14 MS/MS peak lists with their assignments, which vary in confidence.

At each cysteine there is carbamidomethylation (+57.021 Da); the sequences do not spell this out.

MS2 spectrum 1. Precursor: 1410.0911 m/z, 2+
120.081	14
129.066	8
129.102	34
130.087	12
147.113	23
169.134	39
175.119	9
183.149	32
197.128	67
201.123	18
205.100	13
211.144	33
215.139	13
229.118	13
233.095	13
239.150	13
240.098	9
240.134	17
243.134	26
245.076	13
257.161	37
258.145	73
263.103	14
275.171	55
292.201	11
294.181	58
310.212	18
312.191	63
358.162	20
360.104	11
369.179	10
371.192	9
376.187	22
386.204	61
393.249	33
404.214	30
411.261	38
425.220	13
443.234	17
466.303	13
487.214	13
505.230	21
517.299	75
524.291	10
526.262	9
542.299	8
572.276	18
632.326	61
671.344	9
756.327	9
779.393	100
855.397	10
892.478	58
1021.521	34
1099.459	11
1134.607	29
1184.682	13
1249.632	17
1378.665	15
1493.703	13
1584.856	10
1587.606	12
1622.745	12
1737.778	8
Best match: VPLTMES[Phospho]DEDEDEDLEIFDLEQK
Confidence in the match: 0.98
Protein's organism: Spodoptera frugiperda; Neutral mass: 2818.168 Da
What each peak is:
147.113,y1
275.171,y2
404.214,y3
517.299,y4
632.326,y5
779.393,y6
892.478,y7
1021.521,y8
1134.607,y9
1249.632,y10
1378.665,y11
1493.703,y12
1622.745,y13
1737.778,y14
197.128,b2
310.212,b3
411.261,b4
542.299,b5
671.344,b6
129.102,y1-H2O
130.087,y1-NH3
257.161,y2-H2O
258.145,y2-NH3
386.204,y3-H2O
292.201,b3-H2O
393.249,b4-H2O
524.291,b5-H2O
855.397,b8-H3PO4
1099.459,b10-H3PO4
1587.606,b14-H3PO4
169.134,a2
183.149,internal PL-CO
201.123,internal DL-CO
205.100,internal TM-CO
211.144,internal PL
215.139,internal LT
229.118,internal DL
233.095,internal TM
243.134,internal LE
245.076,internal DE
263.103,internal FD
294.181,internal PLT-H2O
312.191,internal PLT
358.162,internal EDL
360.104,internal DED
371.192,internal LEQ
376.187,internal IFD
443.234,internal PLTM
505.230,internal EIFD
572.276,internal PLTME
120.081,F immonium

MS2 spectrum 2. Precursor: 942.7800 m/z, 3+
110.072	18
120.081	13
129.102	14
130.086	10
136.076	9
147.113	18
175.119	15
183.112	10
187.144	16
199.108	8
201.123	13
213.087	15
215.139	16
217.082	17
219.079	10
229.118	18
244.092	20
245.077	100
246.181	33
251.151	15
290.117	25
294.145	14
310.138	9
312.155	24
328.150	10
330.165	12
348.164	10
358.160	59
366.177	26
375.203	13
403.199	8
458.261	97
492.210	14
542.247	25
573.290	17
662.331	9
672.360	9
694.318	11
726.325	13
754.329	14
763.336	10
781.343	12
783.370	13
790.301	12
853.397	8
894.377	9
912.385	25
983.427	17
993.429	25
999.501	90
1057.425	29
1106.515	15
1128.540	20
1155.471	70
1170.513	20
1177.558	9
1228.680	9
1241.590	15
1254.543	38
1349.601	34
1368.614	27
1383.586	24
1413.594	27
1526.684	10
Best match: HLDPGSSSMAGDVEVTLEPTEVDPDVK selected as M+2
Confidence in the match: 0.99
Protein's organism: Spodoptera frugiperda; Neutral mass: 2825.318 Da (M+2 peak)
What each peak is:
147.113,y1
246.181,y2
458.261,y4
573.290,y5
672.360,y6
999.501,y9
1128.540,y10
251.151,b2
366.177,b3
694.318,b7
781.343,b8
912.385,b9
983.427,b10
492.210,b10(2+)
1155.471,b12
1254.543,b13
1383.586,b14
129.102,y1-H2O
130.086,y1-NH3
348.164,b3-H2O
763.336,b8-H2O
894.377,b9-H2O
183.112,internal VT-H2O
187.144,internal TL-CO
199.108,internal PT
201.123,internal VT
213.087,internal DP
215.139,internal TL
219.079,internal SM
229.118,internal LD
244.092,internal AGD
290.117,internal SMA
310.138,internal EPT-H2O
312.155,internal VDP
328.150,internal EPT
330.165,internal EVT
542.247,internal PTEVD
110.072,H immonium

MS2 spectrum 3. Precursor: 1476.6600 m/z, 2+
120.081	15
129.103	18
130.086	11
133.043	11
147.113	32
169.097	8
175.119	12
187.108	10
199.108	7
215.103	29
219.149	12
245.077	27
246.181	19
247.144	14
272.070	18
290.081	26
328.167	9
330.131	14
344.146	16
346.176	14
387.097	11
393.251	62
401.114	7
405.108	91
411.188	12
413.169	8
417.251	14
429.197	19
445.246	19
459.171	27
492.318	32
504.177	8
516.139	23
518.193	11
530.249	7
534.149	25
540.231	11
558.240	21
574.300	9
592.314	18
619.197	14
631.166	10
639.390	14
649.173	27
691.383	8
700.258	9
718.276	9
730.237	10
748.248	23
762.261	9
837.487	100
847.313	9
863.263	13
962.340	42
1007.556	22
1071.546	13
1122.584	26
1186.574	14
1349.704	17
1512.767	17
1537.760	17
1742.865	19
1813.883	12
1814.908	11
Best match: VDVDECEDIATEYNIN[Deamidated]SM[Oxidation]PTFVFVK
Confidence in the match: 0.95
Protein's organism: Spodoptera frugiperda; Neutral mass: 2951.305 Da
What each peak is:
147.113,y1
246.181,y2
393.251,y3
492.318,y4
639.390,y5
837.487,y7
1071.546,y9
1186.574,y10
215.103,b2
429.197,b4
558.240,b5
718.276,b6
847.313,b7
962.340,b8
129.103,y1-H2O
130.086,y1-NH3
1007.556,y9-CH4SO
1122.584,y10-CH4SO
1349.704,y12-CH4SO
1512.767,y13-CH4SO
1742.865,y15-CH4SO
411.188,b4-H2O
540.231,b5-H2O
700.258,b6-H2O
187.108,a2
530.249,a5
328.167,internal PTF-H2O
330.131,internal DVD
344.146,internal VDE
346.176,internal PTF
387.097,internal DEC-H2O
405.108,internal DEC
445.246,internal PTFV
459.171,internal DVDE
504.177,internal VDEC
518.193,internal CEDI
534.149,internal DECE
592.314,internal PTFVF
691.383,internal PTFVFV
120.081,F immonium
133.043,C(cam) immonium

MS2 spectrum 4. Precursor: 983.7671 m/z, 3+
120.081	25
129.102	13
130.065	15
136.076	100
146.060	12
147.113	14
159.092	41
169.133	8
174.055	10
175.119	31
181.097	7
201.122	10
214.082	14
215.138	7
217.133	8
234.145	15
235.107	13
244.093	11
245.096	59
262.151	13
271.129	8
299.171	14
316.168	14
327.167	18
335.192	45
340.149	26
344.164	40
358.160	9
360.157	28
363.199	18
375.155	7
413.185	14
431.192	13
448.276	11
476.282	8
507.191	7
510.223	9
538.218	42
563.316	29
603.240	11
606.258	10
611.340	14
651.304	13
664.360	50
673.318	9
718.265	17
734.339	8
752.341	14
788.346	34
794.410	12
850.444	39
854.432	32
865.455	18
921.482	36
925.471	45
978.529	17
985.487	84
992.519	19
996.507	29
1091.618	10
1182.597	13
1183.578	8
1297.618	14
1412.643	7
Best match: DFPM[Oxidation]VSIEDPFDQDDW[Trp->Kynurenin]AAWTSLTSR
Confidence in the match: 0.65
Alternatives: DFPM[Oxidation]VSIEDPFDQDDWAAW[Trp->Kynurenin]TSLTSR 0.20
Localization is not certain.
Neutral mass: 2948.279 Da
What each peak is, taking the likeliest candidate:
175.119,y1
262.151,y2
363.199,y3
476.282,y4
563.316,y5
664.360,y6
850.444,y7
921.482,y8
992.519,y9
1182.597,y10
1297.618,y11
1412.643,y12
360.157,b3
507.191,b4
606.258,b5
245.096,b2-H2O
235.107,a2
340.149,internal IED-H2O
344.164,internal PM[Oxidation]V
358.160,internal IED
603.240,internal PFDQD
673.318,internal PM[Oxidation]VSIE
718.265,internal PFDQDD
120.081,F immonium
159.092,W immonium

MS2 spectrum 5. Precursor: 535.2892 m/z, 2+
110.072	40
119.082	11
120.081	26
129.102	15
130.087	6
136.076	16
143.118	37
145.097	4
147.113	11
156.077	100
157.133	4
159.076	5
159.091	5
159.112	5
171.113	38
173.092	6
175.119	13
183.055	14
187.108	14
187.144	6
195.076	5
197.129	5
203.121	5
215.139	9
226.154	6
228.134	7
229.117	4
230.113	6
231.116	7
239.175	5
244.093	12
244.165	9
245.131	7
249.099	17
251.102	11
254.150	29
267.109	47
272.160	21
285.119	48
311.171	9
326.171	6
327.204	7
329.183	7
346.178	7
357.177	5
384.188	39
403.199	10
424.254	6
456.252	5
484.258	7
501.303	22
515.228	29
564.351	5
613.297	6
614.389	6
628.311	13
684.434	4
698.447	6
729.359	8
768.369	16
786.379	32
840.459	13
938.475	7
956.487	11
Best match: LGIGTLMVEH
Confidence in the match: 0.99
Neutral mass: 1068.564 Da
What each peak is:
156.077,y1
285.119,y2
384.188,y3
515.228,y4
628.311,y5
729.359,y6
786.379,y7
956.487,y9
171.113,b2
267.109,y2-H2O
768.369,y7-H2O
938.475,y9-H2O
424.254,b5-H2O
143.118,a2
159.076,internal GT
187.144,internal TL-CO
197.129,internal TL-H2O
203.121,internal MV-CO
215.139,internal TL
228.134,internal GIG
229.117,internal VE
231.116,internal MV
245.131,internal LM
254.150,internal IGT-H2O
272.160,internal IGT
329.183,internal GIGT
346.178,internal TLM
403.199,internal GTLM
110.072,H immonium

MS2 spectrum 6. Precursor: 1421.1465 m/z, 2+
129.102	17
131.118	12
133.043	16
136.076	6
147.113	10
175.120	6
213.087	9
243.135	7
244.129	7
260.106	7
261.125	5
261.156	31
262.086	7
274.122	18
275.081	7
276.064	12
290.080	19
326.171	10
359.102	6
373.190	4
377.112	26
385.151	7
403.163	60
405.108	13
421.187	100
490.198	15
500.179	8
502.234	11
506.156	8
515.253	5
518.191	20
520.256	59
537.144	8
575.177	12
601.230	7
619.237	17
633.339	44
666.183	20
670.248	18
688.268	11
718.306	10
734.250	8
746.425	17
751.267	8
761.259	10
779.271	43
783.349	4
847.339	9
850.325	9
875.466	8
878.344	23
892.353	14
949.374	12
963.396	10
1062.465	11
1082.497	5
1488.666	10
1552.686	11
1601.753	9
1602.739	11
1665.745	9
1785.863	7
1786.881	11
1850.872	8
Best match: ICTDCELVALLEDDNGM[Oxidation]ELLVCNK selected as M+1
Confidence in the match: 0.95
Neutral mass: 2840.278 Da (M+1 peak)
What each peak is:
147.113,y1
261.156,y2
421.187,y3
520.256,y4
633.339,y5
746.425,y6
875.466,y7
1665.745,y14
274.122,b2
490.198,b4
779.271,b6
892.353,b7
1062.465,b9
129.102,y1-H2O
244.129,y2-NH3
1488.666,y13-CH4SO
1601.753,y14-CH4SO
1785.863,y16-CH4SO
761.259,b6-H2O
243.135,internal EL
260.106,internal VC
262.086,internal CT
275.081,internal CN
276.064,internal DC
290.080,internal CE
359.102,internal CTD-H2O
373.190,internal LVC
377.112,internal CTD
403.163,internal CEL
405.108,internal DCE
502.234,internal CELV
506.156,internal TDCE
518.191,internal DCEL
537.144,internal CTDC
133.043,C(cam) immonium
1786.881,y16-CH4SO iso1

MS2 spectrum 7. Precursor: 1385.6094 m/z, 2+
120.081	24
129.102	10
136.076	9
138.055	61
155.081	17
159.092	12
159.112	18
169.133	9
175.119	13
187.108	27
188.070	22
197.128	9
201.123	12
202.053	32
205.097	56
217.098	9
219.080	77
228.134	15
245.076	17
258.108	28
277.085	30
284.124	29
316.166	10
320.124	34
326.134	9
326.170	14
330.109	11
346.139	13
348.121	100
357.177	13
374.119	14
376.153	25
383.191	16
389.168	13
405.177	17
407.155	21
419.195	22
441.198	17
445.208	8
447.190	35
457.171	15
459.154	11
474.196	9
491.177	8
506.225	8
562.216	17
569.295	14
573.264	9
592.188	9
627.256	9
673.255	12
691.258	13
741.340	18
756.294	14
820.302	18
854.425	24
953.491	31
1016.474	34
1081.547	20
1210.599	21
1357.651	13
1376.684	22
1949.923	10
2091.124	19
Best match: AM[Oxidation]EVDEEPVEDKGDIVQEFSVSDW selected as M+1
Confidence in the match: 0.90
Protein's organism: Spodoptera frugiperda; Neutral mass: 2769.204 Da (M+1 peak)
What each peak is:
205.097,y1
320.124,y2
407.155,y3
506.225,y4
1949.923,y17
219.080,b2
348.121,b3
447.190,b4
562.216,b5
691.258,b6
820.302,b7
155.081,b2-CH4SO
284.124,b3-CH4SO
330.109,b3-H2O
383.191,b4-CH4SO
673.255,b6-H2O
419.195,a4
326.170,internal EPV
357.177,internal VQE
374.119,internal DEE
376.153,internal M[Oxidation]EV
389.168,internal SVSD
405.177,internal QEF
441.198,internal PVED
491.177,internal M[Oxidation]EVD
569.295,internal PVEDK
120.081,F immonium
159.092,W immonium

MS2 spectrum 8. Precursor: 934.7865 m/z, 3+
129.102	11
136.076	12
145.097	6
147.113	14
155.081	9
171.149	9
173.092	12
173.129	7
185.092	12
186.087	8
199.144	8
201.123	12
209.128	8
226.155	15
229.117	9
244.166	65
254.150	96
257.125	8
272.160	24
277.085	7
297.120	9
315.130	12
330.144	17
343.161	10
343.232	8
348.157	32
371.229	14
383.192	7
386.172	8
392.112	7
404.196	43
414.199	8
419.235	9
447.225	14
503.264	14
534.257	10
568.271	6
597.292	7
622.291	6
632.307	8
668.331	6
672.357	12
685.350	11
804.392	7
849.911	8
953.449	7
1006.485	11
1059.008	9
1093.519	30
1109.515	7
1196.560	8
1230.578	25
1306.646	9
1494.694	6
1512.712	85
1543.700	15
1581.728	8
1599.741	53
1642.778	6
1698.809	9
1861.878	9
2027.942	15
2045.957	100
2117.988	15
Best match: ATVVENAAPSYVSPNAHSTTTAEVCPK selected as M+1
Confidence in the match: 0.99
Protein's organism: Spodoptera frugiperda; Neutral mass: 2801.338 Da (M+1 peak)
What each peak is:
147.113,y1
244.166,y2
404.196,y3
503.264,y4
632.307,y5
804.392,y7
1006.485,y9
1093.519,y10
1230.578,y11
1512.712,y14
1599.741,y15
1698.809,y16
849.911,y16(2+)
1861.878,y17
2045.957,y19
1059.008,y20(2+)
173.092,b2
272.160,b3
371.229,b4
685.350,b7
129.102,y1-H2O
226.155,y2-H2O
1494.694,y14-H2O
1581.728,y15-H2O
2027.942,y19-H2O
155.081,b2-H2O
254.150,b3-H2O
597.292,b6-NH3
668.331,b7-NH3
145.097,a2
343.232,a4
171.149,internal VV-CO
173.129,internal TV-CO
185.092,internal PS
186.087,internal NA
199.144,internal VV
201.123,internal TV
229.117,internal VE
257.125,internal NAA
297.120,internal ENA-H2O
315.130,internal ENA
330.144,internal PSY-H2O
343.161,internal VEN
348.157,internal PSY
414.199,internal VENA
447.225,internal PSYV
534.257,internal PSYVS
136.076,Y immonium

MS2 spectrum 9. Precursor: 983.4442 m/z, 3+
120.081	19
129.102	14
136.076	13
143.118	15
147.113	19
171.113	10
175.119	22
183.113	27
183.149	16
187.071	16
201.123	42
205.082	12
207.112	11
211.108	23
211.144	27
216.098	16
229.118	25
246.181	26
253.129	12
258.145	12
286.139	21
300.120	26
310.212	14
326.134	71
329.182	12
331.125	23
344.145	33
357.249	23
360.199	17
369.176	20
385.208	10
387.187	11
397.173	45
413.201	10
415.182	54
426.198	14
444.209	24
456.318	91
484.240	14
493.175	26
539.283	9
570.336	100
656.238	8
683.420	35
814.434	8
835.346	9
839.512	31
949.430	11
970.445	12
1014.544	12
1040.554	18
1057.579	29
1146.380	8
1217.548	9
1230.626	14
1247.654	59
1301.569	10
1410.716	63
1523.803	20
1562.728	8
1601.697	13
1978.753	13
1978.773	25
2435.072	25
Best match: EVDAVPSDLAMAFHYYCDEYDPLVK selected as M+1
Confidence in the match: 0.90
Protein's organism: Spodoptera frugiperda; Neutral mass: 2947.311 Da (M+1 peak)
What each peak is:
147.113,y1
246.181,y2
456.318,y4
1301.569,y10
1601.697,y12
1217.548,y20(2+)
229.118,b2
344.145,b3
415.182,b4
129.102,y1-H2O
211.108,b2-H2O
326.134,b3-H2O
397.173,b4-H2O
201.123,a2
387.187,a4
286.139,internal VDA
300.120,internal PSD
310.212,internal PLV
385.208,internal VDAV
413.201,internal PSDL
484.240,internal PSDLA
120.081,F immonium
136.076,Y immonium

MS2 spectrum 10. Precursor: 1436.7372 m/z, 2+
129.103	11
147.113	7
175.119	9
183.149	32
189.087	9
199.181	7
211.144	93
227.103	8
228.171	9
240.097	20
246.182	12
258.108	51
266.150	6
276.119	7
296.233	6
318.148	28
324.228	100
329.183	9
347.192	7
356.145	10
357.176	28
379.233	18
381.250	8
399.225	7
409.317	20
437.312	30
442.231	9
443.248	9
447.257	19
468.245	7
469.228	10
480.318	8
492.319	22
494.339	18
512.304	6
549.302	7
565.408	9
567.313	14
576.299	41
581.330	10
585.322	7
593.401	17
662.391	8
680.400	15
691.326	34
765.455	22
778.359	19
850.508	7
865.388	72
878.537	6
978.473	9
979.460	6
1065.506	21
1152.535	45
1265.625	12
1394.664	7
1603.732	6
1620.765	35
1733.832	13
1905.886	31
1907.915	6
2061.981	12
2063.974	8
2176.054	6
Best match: TSSVPLIIGVGDLPEEISSISSN[Deamidated]ESNVK
Confidence in the match: 0.99
Neutral mass: 2871.460 Da
What each peak is:
147.113,y1
246.182,y2
447.257,y4
576.299,y5
691.326,y6
778.359,y7
865.388,y8
978.473,y9
1065.506,y10
1152.535,y11
1265.625,y12
1394.664,y13
1620.765,y15
1733.832,y16
1905.886,y18
2061.981,y20
189.087,b2
276.119,b3
585.322,b6
129.103,y1-H2O
228.171,y2-H2O
1603.732,y15-NH3
258.108,b3-H2O
357.176,b4-H2O
567.313,b6-H2O
680.400,b7-H2O
850.508,b9-H2O
183.149,internal PL-CO
211.144,internal PL
227.103,internal PE
324.228,internal PLI
356.145,internal PEE
437.312,internal PLII
469.228,internal LPEE
593.401,internal PLIIGV

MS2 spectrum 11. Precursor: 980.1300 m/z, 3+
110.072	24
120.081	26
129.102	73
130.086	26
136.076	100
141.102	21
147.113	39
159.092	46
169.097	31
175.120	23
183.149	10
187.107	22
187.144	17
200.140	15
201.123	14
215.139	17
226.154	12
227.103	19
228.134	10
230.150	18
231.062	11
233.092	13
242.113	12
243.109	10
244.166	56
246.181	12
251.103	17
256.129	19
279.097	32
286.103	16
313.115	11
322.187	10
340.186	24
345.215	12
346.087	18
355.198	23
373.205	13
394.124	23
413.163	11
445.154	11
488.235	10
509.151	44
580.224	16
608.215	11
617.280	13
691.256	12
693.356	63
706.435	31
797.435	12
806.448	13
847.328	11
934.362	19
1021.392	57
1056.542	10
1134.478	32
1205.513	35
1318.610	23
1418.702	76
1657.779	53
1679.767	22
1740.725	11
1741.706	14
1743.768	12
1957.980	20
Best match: YDDDVTIIDTKPEIIALSSDDEDEPK selected as M+2
Confidence in the match: 0.99
Neutral mass: 2937.368 Da (M+2 peak)
What each peak is:
147.113,y1
244.166,y2
373.205,y3
187.107,y3(2+)
488.235,y4
617.280,y5
847.328,y7
934.362,y8
1021.392,y9
1134.478,y10
1205.513,y11
1318.610,y12
1657.779,y15
279.097,b2
394.124,b3
509.151,b4
608.215,b5
129.102,y1-H2O
130.086,y1-NH3
226.154,y2-H2O
355.198,y3-H2O
691.256,b6-H2O
251.103,a2
580.224,a5
187.144,internal TI-CO
201.123,internal VT
215.139,internal TI
227.103,internal PE
230.150,internal TK
231.062,internal DD
340.186,internal PEI
346.087,internal DDD
445.154,internal DDDV
136.076,Y immonium

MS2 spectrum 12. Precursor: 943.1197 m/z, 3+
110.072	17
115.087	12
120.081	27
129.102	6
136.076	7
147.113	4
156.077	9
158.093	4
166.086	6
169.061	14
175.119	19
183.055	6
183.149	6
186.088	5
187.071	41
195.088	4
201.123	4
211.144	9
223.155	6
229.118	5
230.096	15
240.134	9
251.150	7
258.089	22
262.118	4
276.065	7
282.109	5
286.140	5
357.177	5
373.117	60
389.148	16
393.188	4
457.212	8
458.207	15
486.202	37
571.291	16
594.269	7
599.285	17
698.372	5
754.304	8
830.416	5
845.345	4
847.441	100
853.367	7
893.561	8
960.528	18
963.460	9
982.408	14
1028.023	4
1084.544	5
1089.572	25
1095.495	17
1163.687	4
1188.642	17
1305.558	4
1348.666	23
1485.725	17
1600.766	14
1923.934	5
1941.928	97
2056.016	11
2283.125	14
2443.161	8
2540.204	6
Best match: EGVPCDLLPLMDHCVEIPQQGYVR selected as M+2
Confidence in the match: 0.99
Neutral mass: 2826.337 Da (M+2 peak)
What each peak is:
175.119,y1
847.441,y7
960.528,y8
1089.572,y9
1188.642,y10
1348.666,y11
1485.725,y12
1600.766,y13
1941.928,y16
1028.023,y17(2+)
1084.544,y18(2+)
2283.125,y19
2443.161,y20
2540.204,y21
187.071,b2
286.140,b3
158.093,y1-NH3
830.416,y7-NH3
1923.934,y16-H2O
169.061,b2-H2O
963.460,b9-H2O
183.149,internal LP-CO
186.088,internal QG
201.123,internal DL-CO
211.144,internal LP
229.118,internal DL
230.096,internal PC-CO
258.089,internal PC
276.065,internal CD
373.117,internal PCD
389.148,internal CDL
457.212,internal PLMD
486.202,internal PCDL
594.269,internal PLMDH
599.285,internal PCDLL
754.304,internal PLMDHC
110.072,H immonium
136.076,Y immonium

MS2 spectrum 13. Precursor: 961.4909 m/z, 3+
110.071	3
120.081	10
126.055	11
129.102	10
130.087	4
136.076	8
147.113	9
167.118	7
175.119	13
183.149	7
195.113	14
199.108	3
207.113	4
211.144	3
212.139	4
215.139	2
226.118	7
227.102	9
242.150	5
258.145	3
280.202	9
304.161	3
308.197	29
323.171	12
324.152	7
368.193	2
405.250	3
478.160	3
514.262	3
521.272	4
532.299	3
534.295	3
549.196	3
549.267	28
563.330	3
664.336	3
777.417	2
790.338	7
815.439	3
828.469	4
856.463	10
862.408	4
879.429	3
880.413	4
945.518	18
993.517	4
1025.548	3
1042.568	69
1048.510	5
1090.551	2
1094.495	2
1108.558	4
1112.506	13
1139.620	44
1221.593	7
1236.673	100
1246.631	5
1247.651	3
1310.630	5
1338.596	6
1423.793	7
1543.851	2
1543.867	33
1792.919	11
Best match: LQASGAM[Oxidation]DPPQPEPPIPPPPALQNFQK selected as M+1
Confidence in the match: 0.90
Protein's organism: Spodoptera frugiperda; Neutral mass: 2881.451 Da (M+1 peak)
What each peak is:
147.113,y1
664.336,y5
777.417,y6
945.518,y8
1042.568,y9
1139.620,y10
1236.673,y11
1543.867,y14
242.150,b2
790.338,b8
1112.506,b11
1338.596,b13
129.102,y1-H2O
130.087,y1-NH3
258.145,y2-NH3
1025.548,y9-NH3
1048.510,b11-CH4SO
1094.495,b11-H2O
167.118,internal PP-CO
183.149,internal PI-CO
195.113,internal PP
199.108,internal PE-CO
211.144,internal PI
226.118,internal PQ
227.102,internal PE
308.197,internal PPI
323.171,internal PPQ
324.152,internal PEP
405.250,internal PPIP
534.295,internal PEPPI
549.267,internal PPQPE
120.081,F immonium

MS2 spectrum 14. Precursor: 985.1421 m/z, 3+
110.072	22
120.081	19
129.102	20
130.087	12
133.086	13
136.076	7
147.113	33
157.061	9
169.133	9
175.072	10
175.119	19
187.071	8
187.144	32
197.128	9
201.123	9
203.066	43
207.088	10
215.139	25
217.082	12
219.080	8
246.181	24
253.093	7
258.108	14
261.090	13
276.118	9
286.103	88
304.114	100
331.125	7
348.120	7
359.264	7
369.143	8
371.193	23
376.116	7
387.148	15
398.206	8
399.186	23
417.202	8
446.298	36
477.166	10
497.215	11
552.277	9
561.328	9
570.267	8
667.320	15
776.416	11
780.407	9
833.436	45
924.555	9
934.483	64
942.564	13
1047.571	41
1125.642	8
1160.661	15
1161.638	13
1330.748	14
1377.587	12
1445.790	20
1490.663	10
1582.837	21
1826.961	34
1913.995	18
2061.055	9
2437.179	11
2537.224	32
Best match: SDTITDMEFSPFHDGLLLTGSQDSLVK
Confidence in the match: 0.99
Neutral mass: 2952.404 Da
What each peak is:
147.113,y1
246.181,y2
359.264,y3
446.298,y4
561.328,y5
776.416,y7
833.436,y8
934.483,y9
1047.571,y10
1160.661,y11
1330.748,y13
1445.790,y14
1582.837,y15
1826.961,y17
1913.995,y18
2061.055,y19
2537.224,y23
203.066,b2
304.114,b3
417.202,b4
129.102,y1-H2O
130.087,y1-NH3
215.139,y4-NH3(2+)
286.103,b3-H2O
399.186,b4-H2O
175.072,a2
276.118,a3
201.123,internal SL
217.082,internal DT
253.093,internal HD
261.090,internal ME
331.125,internal SQD
348.120,internal TDM
376.116,internal DME
477.166,internal TDME
497.215,internal PFHD
667.320,internal PFHDGL
110.072,H immonium
120.081,F immonium

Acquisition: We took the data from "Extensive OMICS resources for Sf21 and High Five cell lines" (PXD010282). Species listed for the study: Spodoptera frugiperda and Trichoplusia ni. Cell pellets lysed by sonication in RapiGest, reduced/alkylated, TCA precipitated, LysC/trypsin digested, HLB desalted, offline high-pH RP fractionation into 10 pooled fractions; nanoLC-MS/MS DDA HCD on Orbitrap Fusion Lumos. The sample was digested using trypsin. Charge deconvolution was applied to those fragments whose charge was readable.